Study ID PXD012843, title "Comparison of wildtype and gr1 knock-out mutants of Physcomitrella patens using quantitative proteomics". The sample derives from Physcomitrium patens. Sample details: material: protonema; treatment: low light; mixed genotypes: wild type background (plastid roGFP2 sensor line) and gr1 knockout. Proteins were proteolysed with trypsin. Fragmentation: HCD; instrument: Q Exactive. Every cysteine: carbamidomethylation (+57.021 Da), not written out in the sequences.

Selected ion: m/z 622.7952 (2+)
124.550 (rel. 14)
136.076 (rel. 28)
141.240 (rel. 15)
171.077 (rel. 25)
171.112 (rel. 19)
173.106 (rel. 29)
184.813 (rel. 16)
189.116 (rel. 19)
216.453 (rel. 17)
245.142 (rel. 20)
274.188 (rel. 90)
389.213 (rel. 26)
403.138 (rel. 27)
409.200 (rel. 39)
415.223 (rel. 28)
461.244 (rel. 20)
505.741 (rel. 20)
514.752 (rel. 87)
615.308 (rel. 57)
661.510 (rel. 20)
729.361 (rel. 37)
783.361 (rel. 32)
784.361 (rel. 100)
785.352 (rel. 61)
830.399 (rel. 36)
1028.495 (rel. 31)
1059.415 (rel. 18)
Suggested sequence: TDPTTNPEDVR
Match confidence: 0.99
Modifications: none
Elemental formula: C50H81N15O22
Theoretical neutral mass: 1243.5681 Da
Intensity explained: 35%
Bond coverage: 5 of 10
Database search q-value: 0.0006
Observed mass: 1243.576 Da
Order not shown by the fragments: T1-D2, P3-T4, T5-N6, P7-E8, V10-R11
Fragment assignments:
ion	m/z
y2	274.188
y3	389.213
y9++	514.752
y5	615.308
y7	830.399
y9	1028.495